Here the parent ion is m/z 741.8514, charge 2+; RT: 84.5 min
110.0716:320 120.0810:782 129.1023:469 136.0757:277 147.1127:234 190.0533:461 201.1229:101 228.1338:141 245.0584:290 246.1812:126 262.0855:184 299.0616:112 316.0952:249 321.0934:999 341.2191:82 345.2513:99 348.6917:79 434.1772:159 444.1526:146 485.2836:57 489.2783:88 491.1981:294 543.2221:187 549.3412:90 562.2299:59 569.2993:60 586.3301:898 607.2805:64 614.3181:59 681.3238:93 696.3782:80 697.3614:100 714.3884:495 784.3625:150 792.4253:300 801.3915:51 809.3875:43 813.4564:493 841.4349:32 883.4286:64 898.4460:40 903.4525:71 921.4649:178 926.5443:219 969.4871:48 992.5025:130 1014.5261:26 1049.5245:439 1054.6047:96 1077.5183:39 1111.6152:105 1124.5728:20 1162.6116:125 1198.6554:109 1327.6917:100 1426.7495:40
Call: [+42.0106]-M[+15.9949]MLGAEGGEGFVVK - 90%; [+42.0106]-MM[+15.9949]LGAEGGEGFVVK - 5%
Too few site-determining ions to place the modification firmly.
Mods: acetylation on the N-terminus and oxidation on M1; Monoisotopic mass: 1481.6894 Da; Mass error: -0.8 ppm; Backbone bonds with an ion: 10 of 13; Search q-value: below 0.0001; Taxon: Mus musculus; Precursor neutral mass: 1481.688 Da; Order not shown by the fragments: G7-E9, G10-F11
Peak annotations, taking the likeliest candidate:
  147.11 y1
  246.18 y2
  345.25 y3
  549.34 y5
  792.43 y8
  921.46 y9
  992.50 y10
  1049.52 y11
  1162.61 y12
  190.05 b1
  321.09 b2
  434.18 b3
  491.20 b4
  562.23 b5
  129.10 y1-H2O
  903.45 y9-H2O
  120.08 immonium F

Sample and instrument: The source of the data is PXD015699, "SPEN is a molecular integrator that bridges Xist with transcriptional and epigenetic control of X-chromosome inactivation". In terms of species, the sample is from Mus musculus. Experimental condition: material: nuclear extract; extract: GFP-trap immunoprecipitate. The protein sample was treated with trypsin for digestion. Which instrument and fragmentation? Q Exactive HF-X and HCD.